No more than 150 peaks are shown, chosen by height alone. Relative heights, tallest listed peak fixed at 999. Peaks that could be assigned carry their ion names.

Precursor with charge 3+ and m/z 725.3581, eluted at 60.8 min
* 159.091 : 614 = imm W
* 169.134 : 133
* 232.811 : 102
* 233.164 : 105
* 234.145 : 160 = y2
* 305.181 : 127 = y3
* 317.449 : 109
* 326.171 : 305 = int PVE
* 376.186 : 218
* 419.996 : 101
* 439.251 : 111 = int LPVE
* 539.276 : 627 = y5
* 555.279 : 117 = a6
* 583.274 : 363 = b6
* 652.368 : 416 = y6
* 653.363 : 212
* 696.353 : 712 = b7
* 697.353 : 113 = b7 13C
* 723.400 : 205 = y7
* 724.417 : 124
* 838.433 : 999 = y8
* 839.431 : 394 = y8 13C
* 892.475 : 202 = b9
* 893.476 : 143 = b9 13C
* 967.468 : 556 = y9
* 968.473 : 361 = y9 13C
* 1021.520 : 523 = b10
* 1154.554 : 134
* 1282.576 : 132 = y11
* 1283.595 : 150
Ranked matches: {"GPEGELLPVEWEDALSFASK": "99%"}
Mods: none | Explained intensity: 84% | Backbone bonds with an ion: 11 of 19 | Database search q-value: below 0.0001 | Organism: Nezara viridula | Precursor neutral mass: 2173.052 Da | Order not fixed by the main ion series: G1-L6, P8-V9, S16-F17, S19-K20

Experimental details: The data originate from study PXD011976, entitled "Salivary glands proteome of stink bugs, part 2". In terms of species, the sample is from Nezara viridula. Sample conditions: material: salivary glands; sex and stage: mature female; extract: soluble protein extract, trypsin digest. The enzyme used for digestion was trypsin. Run on Q Exactive Plus.